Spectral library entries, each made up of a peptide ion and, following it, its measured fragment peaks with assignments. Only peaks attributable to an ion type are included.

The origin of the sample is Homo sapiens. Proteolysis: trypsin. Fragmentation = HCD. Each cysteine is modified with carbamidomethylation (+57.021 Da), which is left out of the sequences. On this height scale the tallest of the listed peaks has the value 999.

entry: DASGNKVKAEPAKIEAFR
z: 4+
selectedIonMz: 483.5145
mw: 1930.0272
mz_array: [159.0767, 522.2679, 635.3513, 120.0812, 175.1193, 187.0715, 393.2250, 466.2730, 931.5339, 763.4481, 582.3300, 630.3604, 102.0554, 834.4871, 382.2273, 141.1023, 297.1925, 173.0925, 200.1394, 201.0871, 169.0974, 679.8940, 553.6508, 158.0922, 387.2010, 504.2563, 521.7886, 553.3189]
intensity_array: [999, 543, 524, 405, 339, 290, 269, 264, 214, 210, 183, 131, 98, 94, 93, 88, 87, 81, 76, 70, 66, 62, 62, 54, 52, 50, 46, 45]
assignment: ["a2", "y4", "y5", "immonium F", "y1", "b2", "y3", "y8^2+", "y8", "y6", "y16^3+", "y11^2+", "immonium E", "y7", "y6^2+", "internal PA-CO", "internal PAK", "internal AE-CO", "internal KA", "internal AE", "internal PA", "y12^2+", "y15^3+ M+1", "y1-NH3", "internal SGNK", "y4-H2O", "y9-H2O^2+", "y15^3+"]
Conf.: almost certain

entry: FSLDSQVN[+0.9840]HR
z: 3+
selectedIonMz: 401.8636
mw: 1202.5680
mz_array: [312.1780, 120.0811, 173.1286, 207.1129, 175.1191, 427.2050, 201.1235, 526.2747, 294.1676, 183.1129, 235.1069, 229.1184, 216.0980, 316.1495, 856.3918, 741.3630, 203.0662, 409.1959, 463.2192, 110.0717, 313.1169, 508.2652, 315.1660, 298.1405, 331.1245, 217.0984, 157.1084, 175.0715, 838.3782, 198.0877, 158.0925, 654.3301, 185.0558, 723.3568, 724.3409, 319.1587, 295.1518]
intensity_array: [999, 879, 330, 221, 221, 174, 141, 105, 88, 84, 71, 66, 65, 50, 43, 39, 33, 33, 31, 31, 30, 27, 25, 24, 24, 23, 22, 22, 18, 18, 17, 16, 15, 14, 14, 13, 12]
assignment: ["y2", "immonium F", "internal SL-CO", "a2", "y1", "y3", "internal SL", "y4", "y2-H2O", "internal SL-H2O", "b2", "internal LD", "internal SQ", "internal SLD", "y7", "y6", "internal DS", "y3-H2O", "b4", "immonium H", "internal DSQ-H2O", "y4-H2O", "internal SQV", "internal SLD-H2O", "internal DSQ", "b2-H2O", "y1-H2O", "internal DS-CO", "y7-H2O", "internal SQ-H2O", "y1-NH3", "y5", "internal DS-H2O", "y6-H2O", "y6-NH3", "y5-NH3^2+", "y2-NH3"]
Conf.: almost certain